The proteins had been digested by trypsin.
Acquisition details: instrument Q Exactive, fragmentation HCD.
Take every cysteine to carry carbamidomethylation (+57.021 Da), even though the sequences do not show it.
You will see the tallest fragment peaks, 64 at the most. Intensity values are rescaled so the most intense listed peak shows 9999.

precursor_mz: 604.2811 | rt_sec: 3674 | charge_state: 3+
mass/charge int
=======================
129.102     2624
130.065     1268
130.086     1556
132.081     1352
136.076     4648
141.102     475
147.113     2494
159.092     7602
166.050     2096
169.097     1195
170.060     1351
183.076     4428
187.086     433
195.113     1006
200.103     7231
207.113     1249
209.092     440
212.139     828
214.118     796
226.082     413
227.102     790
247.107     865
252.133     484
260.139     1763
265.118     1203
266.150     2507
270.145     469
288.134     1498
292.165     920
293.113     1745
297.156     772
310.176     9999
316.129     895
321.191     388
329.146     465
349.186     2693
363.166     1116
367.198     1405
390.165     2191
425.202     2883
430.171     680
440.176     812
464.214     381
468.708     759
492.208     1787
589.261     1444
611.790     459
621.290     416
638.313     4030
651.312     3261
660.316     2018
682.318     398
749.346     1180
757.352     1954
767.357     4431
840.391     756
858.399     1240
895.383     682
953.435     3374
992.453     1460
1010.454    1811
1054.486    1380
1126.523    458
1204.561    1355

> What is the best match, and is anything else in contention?
AQYEPPATWENVDYK
How sure: 99%

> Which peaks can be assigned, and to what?
147.113 (y1), 310.176 (y2), 425.202 (y3), 638.313 (y5), 767.357 (y6), 953.435 (y7), 1054.486 (y8), 611.790 (y10²⁺), 660.316 (y11²⁺), 200.103 (b2), 363.166 (b3), 492.208 (b4), 589.261 (b5), 757.352 (b7), 858.399 (b8), 129.102 (y1-H2O), 130.086 (y1-NH3), 292.165 (y2-H2O), 621.290 (y5-NH3), 749.346 (y6-H2O), 468.708 (y7-NH3²⁺), 1204.561 (y10-H2O), 651.312 (y11-H2O²⁺), 183.076 (b2-NH3), 840.391 (b8-H2O), 464.214 (a4), 141.102 (internal PA-CO), 169.097 (internal PA), 195.113 (internal PP), 209.092 (internal EP-H2O), 214.118 (internal NV), 227.102 (internal EP), 252.133 (internal PAT-H2O), 260.139 (internal TW-CO), 265.118 (internal YE-CO), 266.150 (internal PPA), 270.145 (internal PAT), 288.134 (internal TW), 293.113 (internal YE), 316.129 (internal WE), 329.146 (internal NVD), 367.198 (internal PPAT), 390.165 (internal YEP), 430.171 (internal WEN), 682.318 (internal PPATWE), 136.076 (imm(Y)), 159.092 (imm(W))

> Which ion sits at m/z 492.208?
Assignment for m/z 492.208: b4, i.e. the first 4 residues (AQYE), charge 1+.

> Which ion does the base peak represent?
The ion y2 gives the peak at m/z 310.176; it corresponds to the last 2 residues (YK), charge 1+.

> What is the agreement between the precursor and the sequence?
The calculated value is m/z 604.2809, and the resulting error is +0.3 ppm.

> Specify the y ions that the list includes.
y1, y2, y3, y5, y6, y7, y8, y10 and y11.